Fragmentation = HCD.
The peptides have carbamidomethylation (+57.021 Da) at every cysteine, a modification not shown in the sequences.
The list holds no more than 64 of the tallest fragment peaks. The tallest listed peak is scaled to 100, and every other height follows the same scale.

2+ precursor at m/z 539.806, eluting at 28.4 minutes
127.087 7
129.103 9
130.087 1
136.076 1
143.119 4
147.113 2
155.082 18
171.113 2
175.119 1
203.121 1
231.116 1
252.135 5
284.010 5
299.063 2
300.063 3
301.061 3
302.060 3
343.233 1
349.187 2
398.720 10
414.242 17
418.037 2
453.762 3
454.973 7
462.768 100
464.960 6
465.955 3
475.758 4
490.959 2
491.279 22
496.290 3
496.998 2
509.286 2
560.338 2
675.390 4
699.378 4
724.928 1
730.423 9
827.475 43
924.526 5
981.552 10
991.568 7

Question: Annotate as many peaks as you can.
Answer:
| m/z | ion |
|---|---|
| 462.77 | y9²⁺ |
| 827.48 | y8 |
| 491.28 | y10²⁺ |
| 155.08 | b2 |
| 414.24 | y8²⁺ |
| 981.55 | y10 |
| 730.42 | y7 |
| 129.10 | y1-H2O |
| 127.09 | a2 |
| 924.53 | y9 |
| 252.14 | b3 |
| 453.76 | y9-H2O²⁺ |
| 147.11 | y1 |
| 349.19 | b4 |
| 343.23 | y3 |
| 130.09 | y1-NH3 |

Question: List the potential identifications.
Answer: PGPPGSSRPVK
Confidence: near certain

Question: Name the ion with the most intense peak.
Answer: The peak at m/z 462.768 belongs to y9²⁺, i.e. the last 9 residues (PPGSSRPVK), charge 2+.

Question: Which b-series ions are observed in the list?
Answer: b2, b3 and b4.